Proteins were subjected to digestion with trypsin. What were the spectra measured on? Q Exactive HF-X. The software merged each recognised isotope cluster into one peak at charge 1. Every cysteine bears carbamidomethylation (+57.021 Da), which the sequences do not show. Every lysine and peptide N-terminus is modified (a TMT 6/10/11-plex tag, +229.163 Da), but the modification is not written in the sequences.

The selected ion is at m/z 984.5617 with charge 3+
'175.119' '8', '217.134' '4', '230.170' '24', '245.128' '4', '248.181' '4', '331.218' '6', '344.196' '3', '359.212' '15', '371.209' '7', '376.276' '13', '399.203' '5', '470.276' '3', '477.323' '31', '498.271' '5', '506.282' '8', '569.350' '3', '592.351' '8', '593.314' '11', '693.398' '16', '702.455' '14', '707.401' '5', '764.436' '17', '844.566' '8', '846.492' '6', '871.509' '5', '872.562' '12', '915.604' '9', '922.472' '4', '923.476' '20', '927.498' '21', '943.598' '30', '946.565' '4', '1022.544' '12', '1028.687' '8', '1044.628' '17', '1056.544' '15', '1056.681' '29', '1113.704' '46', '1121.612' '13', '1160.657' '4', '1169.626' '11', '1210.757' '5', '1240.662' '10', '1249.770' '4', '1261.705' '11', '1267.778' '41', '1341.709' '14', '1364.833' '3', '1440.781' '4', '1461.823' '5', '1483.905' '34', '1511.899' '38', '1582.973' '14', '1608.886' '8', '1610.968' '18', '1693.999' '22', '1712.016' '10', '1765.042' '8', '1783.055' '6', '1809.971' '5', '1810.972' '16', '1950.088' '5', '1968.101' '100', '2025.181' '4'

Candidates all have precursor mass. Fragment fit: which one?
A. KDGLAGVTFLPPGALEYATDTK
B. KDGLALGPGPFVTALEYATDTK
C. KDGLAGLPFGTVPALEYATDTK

B. The b and y ion matches total 15 for A, 24 for B and 17 for C.

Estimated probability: 0.99
Peak identities:
| m/z | ion |
|---|---|
| 217.134 | internal PF-CO |
| 230.170 | intact tag |
| 245.128 | internal PF |
| 344.196 | internal PFV |
| 376.276 | y1 |
| 399.203 | internal PGPF |
| 477.323 | y2 |
| 498.271 | internal PGPFV |
| 592.351 | y3 |
| 693.398 | y4 |
| 702.455 | b2 |
| 764.436 | y5 |
| 844.566 | a4 |
| 872.562 | b4 |
| 915.604 | a5 |
| 927.498 | y6 |
| 943.598 | b5 |
| 1028.687 | a6 |
| 1056.544 | y7 |
| 1056.681 | b6 |
| 1113.704 | b7 |
| 1169.626 | y8 |
| 1210.757 | b8 |
| 1240.662 | y9 |
| 1249.770 | b9-H2O |
| 1267.778 | b9 |
| 1341.709 | y10 |
| 1364.833 | b10 |
| 1440.781 | y11 |
| 1483.905 | a11 |
| 1511.899 | b11 |
| 1582.973 | a12 |
| 1610.968 | b12 |
| 1693.999 | b13-H2O |
| 1712.016 | b13 |
| 1765.042 | b14-H2O |
| 1783.055 | b14 |
| 2025.181 | b16 |